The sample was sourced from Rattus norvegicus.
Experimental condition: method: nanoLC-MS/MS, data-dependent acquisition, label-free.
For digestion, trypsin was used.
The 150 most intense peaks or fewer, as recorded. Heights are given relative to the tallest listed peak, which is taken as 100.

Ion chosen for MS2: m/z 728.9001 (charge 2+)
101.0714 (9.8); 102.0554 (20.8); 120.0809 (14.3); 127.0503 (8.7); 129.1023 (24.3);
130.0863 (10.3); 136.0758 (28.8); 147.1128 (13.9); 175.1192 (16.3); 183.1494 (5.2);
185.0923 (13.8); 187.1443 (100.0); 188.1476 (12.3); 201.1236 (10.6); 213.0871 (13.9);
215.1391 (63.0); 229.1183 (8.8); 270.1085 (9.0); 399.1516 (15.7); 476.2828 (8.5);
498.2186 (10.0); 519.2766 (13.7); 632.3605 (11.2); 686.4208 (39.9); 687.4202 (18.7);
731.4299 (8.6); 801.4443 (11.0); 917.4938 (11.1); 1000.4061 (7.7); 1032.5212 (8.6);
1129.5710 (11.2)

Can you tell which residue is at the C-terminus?
Lysine, K.

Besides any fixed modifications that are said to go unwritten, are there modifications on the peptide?
No, none to report.

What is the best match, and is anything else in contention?
TILPDGEVIADSVK, probability 99%

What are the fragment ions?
[(102.0554, "imm E"), (129.1023, "y1-H2O"), (130.0863, "y1-NH3"), (147.1128, "y1"), (185.0923, "internal-PD-CO"), (187.1443, "a2"), (188.1476, "a2 13C"), (201.1236, "internal-EV-CO"), (213.0871, "internal-PD"), (215.1391, "b2"), (229.1183, "internal-EV"), (270.1085, "internal-PDG"), (399.1516, "internal-PDGE"), (498.2186, "internal-PDGEV"), (519.2766, "y5"), (632.3605, "y6"), (731.4299, "y7"), (917.4938, "y9"), (1032.5212, "y10"), (1129.5710, "y11")]

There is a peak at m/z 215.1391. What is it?
The ion b2 gives the peak at m/z 215.1391; it corresponds to the first 2 residues (TI), charge 1+.

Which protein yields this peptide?
Alpha-1-inhibitor 3 (A1i3, P14046), residues 544 to 557; number of other genes with the same peptide: 4.

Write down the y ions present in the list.
y1, y5, y6, y7, y9, y10 and y11.

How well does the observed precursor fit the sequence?
That is an error of +2.5 ppm, since the calculated m/z is 728.8983.